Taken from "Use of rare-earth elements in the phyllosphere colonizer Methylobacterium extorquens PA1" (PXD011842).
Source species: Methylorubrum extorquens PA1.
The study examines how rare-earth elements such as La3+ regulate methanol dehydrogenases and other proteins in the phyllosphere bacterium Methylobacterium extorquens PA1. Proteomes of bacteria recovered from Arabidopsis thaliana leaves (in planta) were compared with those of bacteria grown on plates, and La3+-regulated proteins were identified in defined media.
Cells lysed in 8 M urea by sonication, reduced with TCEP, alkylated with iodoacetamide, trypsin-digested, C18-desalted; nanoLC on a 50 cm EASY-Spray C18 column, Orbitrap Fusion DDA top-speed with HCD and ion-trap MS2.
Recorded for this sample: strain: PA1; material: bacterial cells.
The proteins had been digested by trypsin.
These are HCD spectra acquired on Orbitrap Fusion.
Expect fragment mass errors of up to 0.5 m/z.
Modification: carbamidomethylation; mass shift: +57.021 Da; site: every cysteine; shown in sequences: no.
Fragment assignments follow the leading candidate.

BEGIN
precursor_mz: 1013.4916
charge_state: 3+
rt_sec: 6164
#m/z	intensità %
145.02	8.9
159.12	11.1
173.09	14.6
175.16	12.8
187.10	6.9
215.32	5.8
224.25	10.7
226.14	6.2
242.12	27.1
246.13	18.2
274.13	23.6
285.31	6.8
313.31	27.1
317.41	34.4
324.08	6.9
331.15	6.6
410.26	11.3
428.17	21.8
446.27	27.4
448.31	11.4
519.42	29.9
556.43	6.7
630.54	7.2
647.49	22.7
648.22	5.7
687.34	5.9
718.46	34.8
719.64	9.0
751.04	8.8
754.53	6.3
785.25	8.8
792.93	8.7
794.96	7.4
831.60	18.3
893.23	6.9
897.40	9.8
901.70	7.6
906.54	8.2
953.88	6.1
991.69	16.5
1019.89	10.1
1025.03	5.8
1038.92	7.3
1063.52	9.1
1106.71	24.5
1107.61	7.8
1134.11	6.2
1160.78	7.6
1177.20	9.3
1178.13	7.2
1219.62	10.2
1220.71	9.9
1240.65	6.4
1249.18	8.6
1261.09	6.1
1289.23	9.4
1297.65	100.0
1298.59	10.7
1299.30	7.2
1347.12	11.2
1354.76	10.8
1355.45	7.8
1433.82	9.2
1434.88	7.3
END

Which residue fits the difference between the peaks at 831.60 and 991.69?
The step is 160.09; cysteine (C) with carbamidomethylation has residue mass 160.03 and matches it.

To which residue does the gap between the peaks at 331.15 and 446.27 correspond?
That is a gap of 115.12, so it matches aspartate (D) (residue mass 115.03).

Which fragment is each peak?
159.12 y3^2 | 173.09 b2 | 175.16 y1 | 242.12 b3-H2O | 246.13 y2 | 313.31 b4-H2O | 317.41 y3 | 331.15 b4 | 428.17 b5-H2O | 446.27 b5 | 448.31 y4 | 519.42 y5 | 647.49 y6 | 687.34 b8 | 718.46 y7 | 719.64 y7 isotope | 831.60 y8 | 897.40 b10-NH3 | 901.70 b18-H2O^2 | 991.69 y9 | 1019.89 y18^2 | 1106.71 y10 | 1107.61 y10 isotope | 1219.62 y11 | 1220.71 y11 isotope | 1354.76 y25^2 | 1433.82 y13 | 1434.88 y13 isotope

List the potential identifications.
ATSADPSGNLSFEKEALTLDCLAQAMAAR - 0.99

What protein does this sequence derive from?
Acyl CoA:acetate/3-ketoacid CoA transferase (KEC54_11815, A0A1P8QV87), residues 178 to 206; the same sequence is also encoded elsewhere (other genes: 1).